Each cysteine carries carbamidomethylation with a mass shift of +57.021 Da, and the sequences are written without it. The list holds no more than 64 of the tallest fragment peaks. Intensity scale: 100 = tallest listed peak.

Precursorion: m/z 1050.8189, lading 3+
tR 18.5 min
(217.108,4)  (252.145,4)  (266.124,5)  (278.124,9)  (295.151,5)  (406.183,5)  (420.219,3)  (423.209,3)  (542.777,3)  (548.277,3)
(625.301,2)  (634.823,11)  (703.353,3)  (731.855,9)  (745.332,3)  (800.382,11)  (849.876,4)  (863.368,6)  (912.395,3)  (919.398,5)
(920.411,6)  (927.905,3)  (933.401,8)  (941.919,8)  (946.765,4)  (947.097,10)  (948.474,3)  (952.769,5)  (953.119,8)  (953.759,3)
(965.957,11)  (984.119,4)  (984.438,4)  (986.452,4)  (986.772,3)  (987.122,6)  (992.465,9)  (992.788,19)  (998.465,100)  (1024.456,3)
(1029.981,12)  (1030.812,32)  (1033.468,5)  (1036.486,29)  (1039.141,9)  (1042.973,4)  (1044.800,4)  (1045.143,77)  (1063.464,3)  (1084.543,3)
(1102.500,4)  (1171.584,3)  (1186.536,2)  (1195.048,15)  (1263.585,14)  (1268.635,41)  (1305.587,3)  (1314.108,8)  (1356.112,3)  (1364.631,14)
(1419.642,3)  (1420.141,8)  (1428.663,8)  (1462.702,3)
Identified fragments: 420.219 [y4+] | 548.277 [y5+] | 1084.543 [y10+] | 542.777 [y10++] | 1171.584 [y11+] | 1268.635 [y12+] | 634.823 [y12++] | 703.353 [y13++] | 1462.702 [y14+] | 731.855 [y14++] | 800.382 [y15++] | 965.957 [y18++] | 1195.048 [y23++] | 1263.585 [y24++] | 1314.108 [y25++] | 1364.631 [y26++] | 1428.663 [y27++] | 952.769 [y27+++] | 295.151 [b2+] | 423.209 [b3+] | 625.301 [b5+] | 941.919 [b17++] | 1102.500 [b20++] | 1042.973 [y20-H2O++] | 1186.536 [y23-NH3++] | 1305.587 [y25-NH3++] | 1356.112 [y26-NH3++] | 1419.642 [y27-H2O++] | 1420.141 [y27-NH3++] | 278.124 [b2-NH3+] | 406.183 [b3-NH3+] | 745.332 [b6-NH3+] | 933.401 [b17-NH3++] | 1044.800 [precursor-H2O+++] | 1045.143 [precursor-NH3+++] | 266.124 [internal HQ]
Possible peptides:
1. R[Deamidated]HQTTHGQTGDTTEHGHPSHGQTIQTGSR	fairly high, 90%
Modified residues: citrullination on R1
Molecular formula: C126H196N48O48
Theoretical neutral mass: 3149.4372 Da
Mass error: -0.7 ppm
Intensity explained: 52%
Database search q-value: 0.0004
Organism: Homo sapiens

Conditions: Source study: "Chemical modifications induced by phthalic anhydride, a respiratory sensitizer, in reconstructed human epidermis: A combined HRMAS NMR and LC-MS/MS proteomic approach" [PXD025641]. Sample: Homo sapiens. Digestion enzyme: trypsin. Instrument = Q Exactive HF.